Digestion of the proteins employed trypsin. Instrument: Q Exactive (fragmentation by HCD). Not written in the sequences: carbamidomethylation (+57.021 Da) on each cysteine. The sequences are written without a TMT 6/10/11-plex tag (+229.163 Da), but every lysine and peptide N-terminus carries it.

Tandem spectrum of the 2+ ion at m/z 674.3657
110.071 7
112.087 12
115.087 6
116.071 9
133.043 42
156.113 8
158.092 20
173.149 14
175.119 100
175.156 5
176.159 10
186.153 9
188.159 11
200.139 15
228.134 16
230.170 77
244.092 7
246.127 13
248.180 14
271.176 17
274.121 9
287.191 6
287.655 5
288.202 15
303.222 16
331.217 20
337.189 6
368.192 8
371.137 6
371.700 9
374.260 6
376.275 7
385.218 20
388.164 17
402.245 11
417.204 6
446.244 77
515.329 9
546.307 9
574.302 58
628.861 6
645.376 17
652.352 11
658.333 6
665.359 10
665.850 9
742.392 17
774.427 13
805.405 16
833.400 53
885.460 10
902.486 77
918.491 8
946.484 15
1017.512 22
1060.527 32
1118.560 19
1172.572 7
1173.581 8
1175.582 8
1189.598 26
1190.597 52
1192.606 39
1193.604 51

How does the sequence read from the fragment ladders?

Precursor record: m/z 674.3657 | charge 2+ | neutral mass 1346.717 Da.

With water plus a proton (19.018) as the starting point, the y ladder from the C-terminus reads:
y1 175.119: +156.101 = R
y2 288.202: +113.083 = L/I
y3 402.245: +114.043 = N
y4 515.329: +113.084 = L/I
y6 774.427: +259.098 = possibly C(+57.02) + V, or M + Q
y7 902.486: +128.059 = Q
y8 1017.512: +115.026 = D
What is left from the last y ion to MH+: 330.21 = T with the terminal +229.16

The b series is read from the N-terminus and starts from a proton (1.007):
b1 331.217: +330.210 = T with the terminal +229.16
b2 446.244: +115.027 = D
b3 574.302: +128.058 = Q
b5 833.400: +259.098 = possibly C(+57.02) + V, or M + Q
b6 946.484: +113.084 = L/I
b7 1060.527: +114.043 = N
From the final b ion to the whole peptide (MH+ minus water): 269.19 = possibly L/I + R

Partial sequence: TDQ{259.098}LNLR. L stands for leucine or isoleucine, which have the same mass.

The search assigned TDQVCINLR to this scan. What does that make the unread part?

Gap 259.098 -> VC(cam) (259.099)
The whole peptide comes to 1346.718 Da, against 1346.717 measured.

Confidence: near certain, 99%
Explained peaks: y1 at 175.119, y2 at 288.202, y3 at 402.245, y4 at 515.329, y6 at 774.427, y7 at 902.486, y8 at 1017.512, b1 at 331.217, b2 at 446.244, b3 at 574.302, b5 at 833.400, b6 at 946.484, b7 at 1060.527, y1-NH3 at 158.092, y2-NH3 at 271.176, y3-NH3 at 385.218, y5-NH3 at 658.333, y7-NH3 at 885.460, a1 at 303.222, a3 at 546.307, a5 at 805.405, a6 at 918.491, precursor-H2O²⁺ at 665.359, precursor-NH3²⁺ at 665.850, int QV-CO at 200.139, int QV at 228.134, int DQ at 244.092, int CI-CO at 246.127, int CI at 274.121, int QVC at 388.164, immonium R-NH3 at 112.087, immonium C(cam) at 133.043, whole tag at 230.170